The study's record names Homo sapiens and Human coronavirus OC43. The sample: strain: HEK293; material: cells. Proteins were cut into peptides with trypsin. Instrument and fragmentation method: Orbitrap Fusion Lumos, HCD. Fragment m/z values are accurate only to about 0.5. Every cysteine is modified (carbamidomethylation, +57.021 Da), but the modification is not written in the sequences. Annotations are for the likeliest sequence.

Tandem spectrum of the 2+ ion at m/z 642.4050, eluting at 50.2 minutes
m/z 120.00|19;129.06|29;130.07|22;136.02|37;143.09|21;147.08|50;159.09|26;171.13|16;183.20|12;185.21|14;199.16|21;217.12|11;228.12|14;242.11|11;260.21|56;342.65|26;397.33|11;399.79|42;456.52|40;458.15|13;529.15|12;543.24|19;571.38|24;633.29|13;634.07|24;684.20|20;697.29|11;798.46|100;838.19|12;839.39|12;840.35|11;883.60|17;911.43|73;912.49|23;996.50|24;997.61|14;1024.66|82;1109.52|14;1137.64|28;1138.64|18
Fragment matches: y1 +K at 147.08, y2 +L at 260.21, y9^2 at 529.15, b2 +RA at 228.12, b4 +TE at 458.15, b5 +I at 571.38, b6 +L at 684.20, b6^2 at 342.65, b7 +N at 798.46, b7^2 at 399.79, b8 +L at 911.43, b8^2 at 456.52, b9 +L at 1024.66, b10 +L at 1137.64, y2-H2O at 242.11, a1 or y1-H2O at 129.06, precursor-H2O^2 at 633.29, b8+i at 912.49, b10+i at 1138.64
Candidates:
* RATEILNLLLK	0.99
Modified residues: none | Elemental formula: C58H106N16O16 | Monoisotopic mass: 1282.7973 Da | Precursor mass error: -1.4 ppm | Explained intensity: 65% | Protein: Kinesin heavy chain isoform 5C (KIF5C, O60282) | Taxon: Homo sapiens